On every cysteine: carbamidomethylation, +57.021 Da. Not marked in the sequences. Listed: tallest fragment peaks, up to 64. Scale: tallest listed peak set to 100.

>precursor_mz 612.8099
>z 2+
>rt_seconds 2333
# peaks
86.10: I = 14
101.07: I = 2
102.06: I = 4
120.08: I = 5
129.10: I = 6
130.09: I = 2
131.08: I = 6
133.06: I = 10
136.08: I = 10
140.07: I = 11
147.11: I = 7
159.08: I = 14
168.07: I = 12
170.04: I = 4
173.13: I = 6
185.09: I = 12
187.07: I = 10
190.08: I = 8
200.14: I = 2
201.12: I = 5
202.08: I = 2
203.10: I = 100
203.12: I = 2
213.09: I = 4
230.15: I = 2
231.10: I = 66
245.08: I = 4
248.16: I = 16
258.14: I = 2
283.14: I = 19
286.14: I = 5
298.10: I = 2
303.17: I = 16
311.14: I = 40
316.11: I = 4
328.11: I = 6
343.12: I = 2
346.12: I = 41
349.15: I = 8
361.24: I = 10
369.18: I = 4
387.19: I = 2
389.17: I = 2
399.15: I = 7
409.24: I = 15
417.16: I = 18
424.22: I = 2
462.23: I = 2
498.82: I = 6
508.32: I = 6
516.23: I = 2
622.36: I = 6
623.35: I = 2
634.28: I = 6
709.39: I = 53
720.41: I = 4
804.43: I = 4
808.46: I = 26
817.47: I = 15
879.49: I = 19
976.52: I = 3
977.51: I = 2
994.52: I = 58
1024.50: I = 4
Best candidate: TEDAVSNFLTK
P(correct): 0.99
Modifications: none | Monoisotopic mass: 1223.6034 Da | Backbone bonds with an ion: 9 of 10 | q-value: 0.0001 | Protein match: Fatty acid synthase (PSYICH_LOCUS15116, A0A9P0DBQ1) | Position in protein: 445-455 | Protein's organism: Psylliodes chrysocephalus
Assignments:
ion	m/z
immonium L/I	86.10
immonium E	102.06
immonium F	120.08
y1-18	129.10
y1-17	130.09
y1	147.11
int. DA-28	159.08
int. DA	187.07
int. SN	202.08
a2	203.10
b2-18	213.09
y2-18	230.15
b2	231.10
int. ED	245.08
y2	248.16
int. AVS	258.14
int. DAV	286.14
int. EDA-18	298.10
y5-17^2	303.17
int. EDA	316.11
b3-18	328.11
b3	346.12
int. SNF	349.15
y3	361.24
a4	389.17
b4-18	399.15
b4	417.16
int. SNFL	462.23
y4	508.32
b5	516.23
y5	622.36
y6	709.39
y7	808.46
y8	879.49
y9	994.52

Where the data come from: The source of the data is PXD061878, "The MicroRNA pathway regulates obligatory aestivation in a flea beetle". Biological source: Psylliodes chrysocephalus. The sample: material: whole body, adult females (pool of 4). The protease used was trypsin. For these measurements the instrument was Q Exactive and fragmentation was done by HCD.